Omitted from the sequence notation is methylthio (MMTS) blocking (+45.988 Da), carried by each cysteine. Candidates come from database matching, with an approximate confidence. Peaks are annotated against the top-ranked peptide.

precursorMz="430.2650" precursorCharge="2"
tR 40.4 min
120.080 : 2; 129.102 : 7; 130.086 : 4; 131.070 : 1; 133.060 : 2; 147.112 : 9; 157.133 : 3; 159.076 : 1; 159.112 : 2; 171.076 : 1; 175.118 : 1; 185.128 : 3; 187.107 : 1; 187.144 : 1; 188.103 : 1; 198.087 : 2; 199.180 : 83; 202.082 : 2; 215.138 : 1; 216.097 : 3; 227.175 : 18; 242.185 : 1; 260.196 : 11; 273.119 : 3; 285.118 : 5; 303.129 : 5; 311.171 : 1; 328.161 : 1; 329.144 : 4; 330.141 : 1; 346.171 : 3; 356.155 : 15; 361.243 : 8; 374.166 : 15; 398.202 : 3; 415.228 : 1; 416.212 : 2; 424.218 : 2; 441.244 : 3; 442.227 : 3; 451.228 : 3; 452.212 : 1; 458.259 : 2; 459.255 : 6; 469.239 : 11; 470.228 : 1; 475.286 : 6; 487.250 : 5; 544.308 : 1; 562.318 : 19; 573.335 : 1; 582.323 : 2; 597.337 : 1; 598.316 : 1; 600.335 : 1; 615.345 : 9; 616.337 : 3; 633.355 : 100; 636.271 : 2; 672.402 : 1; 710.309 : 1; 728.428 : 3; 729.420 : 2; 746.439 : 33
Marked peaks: y1-H2O = 129.102, y1-NH3 = 130.086, y1 = 147.112, int(LA-CO) = 157.133, int(AS) = 159.076, int(LA) = 185.128, int(TL-CO) = 187.144, int(NT-CO) = 188.103, int(NT-H2O) = 198.087, a2 = 199.180, int(SN) = 202.082, int(TL) = 215.138, int(NT) = 216.097, b2 = 227.175, y2-H2O = 242.185, y2 = 260.196, int(ASN) = 273.119, int(SNT-H2O) = 285.118, int(SNT) = 303.129, y3 = 361.243, int(ASNT) = 374.166, int(SNTL) = 416.212, y4-NH3 = 458.259, y4 = 475.286, y5-H2O = 544.308, y5 = 562.318, b6-H2O = 582.323, b6 = 600.335, y6-H2O = 615.345, y6 = 633.355, y7-H2O = 728.428, y7 = 746.439
ID: LLASNTLK (0.99)
Chemical formula: C38H70N10O12
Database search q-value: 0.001
Taxon: Marchantia polymorpha
Observed mass: 858.515 Da
Order taken from the database: none

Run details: The sample originates from Marchantia polymorpha. The protease here was trypsin. Precursors were fragmented using HCD; instrument: Orbitrap Exploris 480.